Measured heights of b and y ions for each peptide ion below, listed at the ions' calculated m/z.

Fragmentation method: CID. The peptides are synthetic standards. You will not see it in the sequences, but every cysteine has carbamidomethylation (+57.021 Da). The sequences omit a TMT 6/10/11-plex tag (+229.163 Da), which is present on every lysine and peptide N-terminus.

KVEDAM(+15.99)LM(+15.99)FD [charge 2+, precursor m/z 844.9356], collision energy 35
(281.113 2) (y2)
(428.149 8) (y3)
(501.305 11) (b5²⁺)
(541.233 5) (y4)
(574.823 50) (b6²⁺)
(587.428 14) (b1)
(631.365 65) (b7²⁺)
(686.497 9) (b2)
(688.268 3) (y5)
(704.883 100) (b8²⁺)
(759.305 14) (y6)
(778.417 48) (b9²⁺)
(815.539 21) (b3)
(930.566 76) (b4)
(1001.603 17) (b5)
(1102.443 2) (y9)
(1148.639 15) (b6)
(1261.723 14) (b7)
(1408.758 2) (b8)

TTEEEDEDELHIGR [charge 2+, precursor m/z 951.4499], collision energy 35
(331.218 6) (b1)
(345.224 4) (y3)
(432.266 5) (b2)
(482.283 12) (y4)
(561.308 19) (b3)
(595.367 34) (y5)
(606.778 3) (y10²⁺)
(690.351 19) (b4)
(724.410 100) (y6)
(779.341 21) (b11²⁺)
(786.345 2) (y13²⁺)
(819.393 19) (b5)
(835.883 10) (b12²⁺)
(839.437 17) (y7)
(864.394 6) (b13²⁺)
(934.420 83) (b6)
(968.480 57) (y8)
(1063.463 14) (b7)
(1083.506 19) (y9)
(1178.490 95) (b8)
(1212.549 18) (y10)
(1307.532 29) (b9)
(1341.592 19) (y11)
(1420.616 26) (b10)
(1470.634 8) (y12)
(1557.675 8) (b11)
(1571.682 19) (y13)
(1670.759 6) (b12)
(1727.781 10) (b13)

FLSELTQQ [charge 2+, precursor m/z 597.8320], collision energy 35
(275.135 15) (y2)
(376.183 22) (y3)
(377.239 12) (b1)
(489.267 9) (y4)
(490.323 16) (b2)
(577.355 100) (b3)
(618.309 2) (y5)
(705.341 5) (y6)
(706.397 16) (b4)
(818.425 21) (y7)
(819.481 86) (b5)
(920.529 58) (b6)
(1048.588 78) (b7)

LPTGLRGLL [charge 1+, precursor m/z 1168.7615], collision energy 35
(343.254 19) (b1)
(440.307 4) (b2)
(458.309 6) (y4)
(541.355 12) (b3)
(571.393 4) (y5)
(598.376 22) (b4)
(628.414 16) (y6)
(711.460 42) (b5)
(729.462 6) (y7)
(826.515 95) (y8)
(867.561 100) (b6)
(924.583 36) (b7)
(1037.667 71) (b8)

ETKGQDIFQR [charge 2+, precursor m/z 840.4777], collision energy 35
(303.178 1) (y2)
(359.213 4) (b1)
(450.246 5) (y3)
(460.260 2) (b2)
(559.316 24) (b6²⁺)
(563.330 89) (y4)
(610.851 3) (y8²⁺)
(615.858 8) (b7²⁺)
(661.375 35) (y9²⁺)
(678.357 5) (y5)
(689.393 9) (b8²⁺)
(753.422 18) (b9²⁺)
(806.416 3) (y6)
(817.518 11) (b3)
(863.437 10) (y7)
(874.540 3) (b4)
(1002.598 5) (b5)
(1117.625 100) (b6)
(1220.695 4) (y8)
(1230.709 7) (b7)
(1321.743 6) (y9)
(1377.778 4) (b8)
(1505.836 12) (b9)

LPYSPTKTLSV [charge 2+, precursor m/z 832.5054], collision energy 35
(343.254 49) (b1)
(440.307 1) (b2)
(487.808 1) (y7²⁺)
(603.370 8) (b3)
(623.384 5) (b7²⁺)
(661.382 12) (y10²⁺)
(673.908 13) (b8²⁺)
(690.402 12) (b4)
(730.450 38) (b9²⁺)
(773.966 31) (b10²⁺)
(776.508 3) (y5)
(877.556 1) (y6)
(888.503 1) (b6)
(974.608 24) (y7)
(1061.640 13) (y8)
(1224.704 4) (y9)
(1321.756 100) (y10)

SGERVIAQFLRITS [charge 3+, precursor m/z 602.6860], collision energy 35
(207.098 1) (y2)
(317.202 3) (b1)
(330.187 21) (b4²⁺)
(374.224 3) (b2)
(379.722 5) (b5²⁺)
(436.264 6) (b6²⁺)
(471.782 7) (b7²⁺)
(476.283 6) (y4)
(503.266 15) (b3)
(524.811 5) (y9²⁺)
(535.811 18) (b8²⁺)
(574.345 100) (y10²⁺)
(589.367 8) (y5)
(609.346 23) (b9²⁺)
(652.396 14) (y11²⁺)
(659.367 1) (b4)
(665.888 18) (b10²⁺)
(716.917 1) (y12²⁺)
(736.435 40) (y6)
(743.938 3) (b11²⁺)
(745.428 7) (y13²⁺)
(758.436 2) (b5)
(864.494 10) (y7)
(871.520 1) (b6)
(935.531 16) (y8)
(942.557 1) (b7)
(1048.615 7) (y9)
(1070.616 2) (b8)
(1147.683 6) (y10)

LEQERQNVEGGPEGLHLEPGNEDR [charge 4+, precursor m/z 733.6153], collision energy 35
(290.146 5) (y2)
(343.254 1) (b1)
(344.156 1) (y6²⁺)
(443.253 2) (b5²⁺)
(472.297 4) (b2)
(533.749 16) (y9²⁺)
(564.304 3) (b7²⁺)
(590.253 5) (y5)
(600.355 3) (b3)
(613.838 5) (b8²⁺)
(618.802 14) (y11²⁺)
(668.343 83) (b16³⁺)
(678.359 11) (b9²⁺)
(687.306 63) (y6)
(706.870 40) (b10²⁺)
(735.381 3) (b11²⁺)
(749.052 78) (b18³⁺)
(760.360 1) (y14²⁺)
(781.403 4) (b19³⁺)
(783.907 2) (b12²⁺)
(788.871 4) (y15²⁺)
(800.410 2) (b20³⁺)
(816.348 27) (y7)
(820.721 3) (y22³⁺)
(838.424 3) (b21³⁺)
(848.429 27) (b13²⁺)
(853.392 2) (y16²⁺)
(863.736 2) (y23³⁺)
(876.939 24) (b14²⁺)
(881.438 27) (b22³⁺)
(885.499 2) (b5)
(902.927 1) (y17²⁺)
(919.781 50) (b23³⁺)
(929.432 26) (y8)
(933.481 100) (b15²⁺)
(1002.011 6) (b16²⁺)
(1058.553 2) (b17²⁺)
(1066.491 5) (y9)
(1123.074 10) (b18²⁺)

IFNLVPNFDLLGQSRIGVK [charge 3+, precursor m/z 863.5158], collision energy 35
(343.254 13) (b1)
(376.276 27) (y1)
(444.795 1) (y6²⁺)
(475.344 4) (y2)
(490.323 10) (b2)
(508.824 1) (y7²⁺)
(532.366 8) (y3)
(537.335 3) (y8²⁺)
(593.877 2) (y9²⁺)
(604.366 18) (b3)
(645.450 8) (y4)
(650.419 45) (y10²⁺)
(707.933 9) (y11²⁺)
(717.450 30) (b4)
(781.467 6) (y12²⁺)
(801.551 3) (y5)
(816.518 55) (b5)
(838.488 6) (y13²⁺)
(887.015 100) (y14²⁺)
(888.583 11) (y6)
(913.571 2) (b6)
(936.549 25) (y15²⁺)
(972.549 8) (b15²⁺)
(993.091 9) (y16²⁺)
(1016.641 3) (y7)
(1027.614 3) (b7)
(1029.091 3) (b16²⁺)
(1050.112 15) (y17²⁺)
(1057.602 7) (b17²⁺)
(1073.663 8) (y8)
(1107.136 15) (b18²⁺)
(1123.647 41) (y18²⁺)
(1174.682 3) (b8)
(1186.747 9) (y9)
(1289.709 14) (b9)
(1299.831 4) (y10)
(1402.793 2) (b10)
(1414.858 1) (y11)
(1515.877 2) (b11)
(1572.899 1) (b12)
(1773.022 11) (y14)

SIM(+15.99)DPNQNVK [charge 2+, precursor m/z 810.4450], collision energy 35
(317.202 3) (b1)
(376.276 9) (y1)
(430.286 5) (b2)
(475.344 3) (y2)
(577.322 2) (b3)
(589.387 3) (y3)
(595.805 1) (y8²⁺)
(692.349 51) (b4)
(717.446 2) (y4)
(903.444 1) (b6)
(928.541 100) (y6)
(1031.503 1) (b7)
(1043.568 5) (y7)
(1145.546 2) (b8)
(1190.604 2) (y8)
(1244.614 4) (b9)

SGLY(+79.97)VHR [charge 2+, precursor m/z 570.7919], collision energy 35
(175.119 37) (y1)
(312.178 8) (y2)
(317.202 15) (b1)
(374.224 10) (b2)
(384.184 1) (y5²⁺)
(411.246 8) (y3)
(483.736 34) (b6²⁺)
(487.308 11) (b3)
(654.276 9) (y4)
(730.337 17) (b4)
(767.360 10) (y5)
(824.381 29) (y6)
(829.406 32) (b5)
(966.465 100) (b6)

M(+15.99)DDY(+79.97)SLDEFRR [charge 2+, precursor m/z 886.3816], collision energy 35
(331.220 1) (y2)
(377.206 3) (b1)
(418.225 1) (y6²⁺)
(478.288 11) (y3)
(492.233 20) (b2)
(607.260 99) (b3)
(722.358 5) (y5)
(799.326 5) (b10²⁺)
(835.442 5) (y6)
(850.289 4) (b4)
(922.474 3) (y7)
(1050.405 6) (b6)
(1165.432 100) (b7)
(1280.531 27) (y9)
(1294.475 8) (b8)
(1395.558 4) (y10)
(1441.543 1) (b9)
(1597.644 9) (b10)

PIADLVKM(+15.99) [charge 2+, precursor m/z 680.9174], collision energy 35
(425.749 2) (y5²⁺)
(440.307 20) (b2)
(511.344 18) (b3)
(523.311 15) (y2)
(598.394 79) (b7²⁺)
(622.380 13) (y3)
(626.371 100) (b4)
(735.464 47) (y4)
(739.455 14) (b5)
(838.524 22) (b6)
(850.491 15) (y5)
(921.528 16) (y6)
(1034.612 4) (y7)
(1195.781 1) (b7)